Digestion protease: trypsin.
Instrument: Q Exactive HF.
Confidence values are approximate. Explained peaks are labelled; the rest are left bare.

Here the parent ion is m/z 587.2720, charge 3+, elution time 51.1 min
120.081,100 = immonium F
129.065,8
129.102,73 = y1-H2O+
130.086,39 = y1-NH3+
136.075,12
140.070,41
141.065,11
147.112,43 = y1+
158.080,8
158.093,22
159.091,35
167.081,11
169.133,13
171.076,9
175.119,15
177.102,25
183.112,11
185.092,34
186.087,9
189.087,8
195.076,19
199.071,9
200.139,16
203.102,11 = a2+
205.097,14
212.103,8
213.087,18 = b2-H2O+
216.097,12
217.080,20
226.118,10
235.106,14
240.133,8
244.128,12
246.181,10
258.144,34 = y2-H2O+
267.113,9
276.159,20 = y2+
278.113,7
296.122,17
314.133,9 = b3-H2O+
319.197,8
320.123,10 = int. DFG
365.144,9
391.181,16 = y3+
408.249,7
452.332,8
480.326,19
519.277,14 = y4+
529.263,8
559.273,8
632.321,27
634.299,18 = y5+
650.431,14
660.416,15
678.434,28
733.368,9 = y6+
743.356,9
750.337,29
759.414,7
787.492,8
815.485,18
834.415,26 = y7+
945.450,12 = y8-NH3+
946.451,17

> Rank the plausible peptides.
ETTDFGFQTVDKDEK
How sure: secure, 99%
Another precursor seems to contribute: RPLIPTHWQPSEATK, 3+, precursor 587.65. Ions: y3+ 319.197, b4+ 480.326, y6+ 632.321, b7+ 815.485